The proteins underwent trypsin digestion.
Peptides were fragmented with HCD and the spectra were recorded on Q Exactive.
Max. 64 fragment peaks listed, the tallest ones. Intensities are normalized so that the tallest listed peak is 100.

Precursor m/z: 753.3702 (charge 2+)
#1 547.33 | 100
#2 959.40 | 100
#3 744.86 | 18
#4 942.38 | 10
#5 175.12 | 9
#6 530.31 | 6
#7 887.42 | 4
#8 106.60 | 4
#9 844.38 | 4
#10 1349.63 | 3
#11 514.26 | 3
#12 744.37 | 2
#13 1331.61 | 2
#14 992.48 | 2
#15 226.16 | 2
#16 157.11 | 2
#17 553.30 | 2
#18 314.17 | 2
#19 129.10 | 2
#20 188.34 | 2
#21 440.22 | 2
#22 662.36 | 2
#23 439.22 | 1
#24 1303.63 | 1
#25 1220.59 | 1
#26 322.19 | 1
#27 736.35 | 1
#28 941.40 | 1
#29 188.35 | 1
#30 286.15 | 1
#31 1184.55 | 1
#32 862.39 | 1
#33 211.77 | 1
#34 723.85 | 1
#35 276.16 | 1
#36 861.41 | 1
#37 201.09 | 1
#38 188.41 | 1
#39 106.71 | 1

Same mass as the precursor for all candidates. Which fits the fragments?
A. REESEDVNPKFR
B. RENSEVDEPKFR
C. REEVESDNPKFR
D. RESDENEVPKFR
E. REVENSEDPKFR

Candidate E, REVENSEDPKFR.

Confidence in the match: very strong, 99%
Ions assigned:
- y1, 175.12
- y2, 322.19
- y4, 547.33
- y5, 662.36
- y8, 992.48
- y10, 1220.59
- y11, 1349.63
- b2, 286.15
- b4, 514.26
- b7, 844.38
- b8, 959.40
- b10, 1184.55
- b11, 1331.61
- y1-H2O, 157.11
- y4-NH3, 530.31
- y7-NH3, 861.41
- b8-H2O, 941.40
- b8-NH3, 942.38
- a11, 1303.63
- precursor-H2O²⁺, 744.37
- precursor-NH3²⁺, 744.86
- internal PK, 226.16